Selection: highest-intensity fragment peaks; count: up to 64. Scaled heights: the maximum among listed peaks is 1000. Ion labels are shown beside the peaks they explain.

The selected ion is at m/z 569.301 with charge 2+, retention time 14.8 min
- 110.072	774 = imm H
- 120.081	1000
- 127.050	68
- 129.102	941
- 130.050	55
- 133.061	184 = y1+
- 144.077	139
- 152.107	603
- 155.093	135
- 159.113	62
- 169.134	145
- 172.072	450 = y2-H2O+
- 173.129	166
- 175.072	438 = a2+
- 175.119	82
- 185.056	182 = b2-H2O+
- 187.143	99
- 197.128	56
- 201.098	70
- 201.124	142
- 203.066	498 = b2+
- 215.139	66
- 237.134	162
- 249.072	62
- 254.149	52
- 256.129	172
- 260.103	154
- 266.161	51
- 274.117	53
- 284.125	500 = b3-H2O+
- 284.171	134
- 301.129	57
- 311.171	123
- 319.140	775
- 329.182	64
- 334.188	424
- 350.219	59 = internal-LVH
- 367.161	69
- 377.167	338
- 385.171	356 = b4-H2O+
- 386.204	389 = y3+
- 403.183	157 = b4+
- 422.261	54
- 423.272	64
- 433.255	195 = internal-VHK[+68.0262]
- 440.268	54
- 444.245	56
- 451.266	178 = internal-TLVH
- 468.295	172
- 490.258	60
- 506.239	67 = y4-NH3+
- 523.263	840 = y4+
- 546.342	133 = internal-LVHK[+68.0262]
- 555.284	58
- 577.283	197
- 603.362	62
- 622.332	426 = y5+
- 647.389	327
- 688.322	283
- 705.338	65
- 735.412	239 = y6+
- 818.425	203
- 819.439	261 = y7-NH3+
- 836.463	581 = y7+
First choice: DSVTLVHK[+68.0262]GN
ID confidence: 0.90
Could also be: none in contention
Modified residues: crotonylation on K8 | Formula: C49H80N14O17 | Explained intensity: 46% | Bond coverage: 7 of 9 | Protein: Isocitrate dehydrogenase [NADP] (icd, P08200) | Position in protein: 223-232 | Organism: Escherichia coli | Measured neutral mass: 1136.587 Da | Order not shown by the fragments: D1-S2, K8-G9

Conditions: The sample originates from Escherichia coli. The study asks whether lysine crotonylation occurs in Escherichia coli and how the crotonyltransferase YjgM affects polymyxin resistance through crotonylation of PmrA. Crotonylated peptides were enriched from whole-cell protein digests and analysed by LC-MS/MS. Only one wild-type run is deposited here. Experimental condition: material: whole-cell protein; genotype: wild type; extract: crotonyl-lysine peptide enrichment. The protease used was trypsin. The peptide ions were fragmented by HCD; the mass spectrometer was Q Exactive.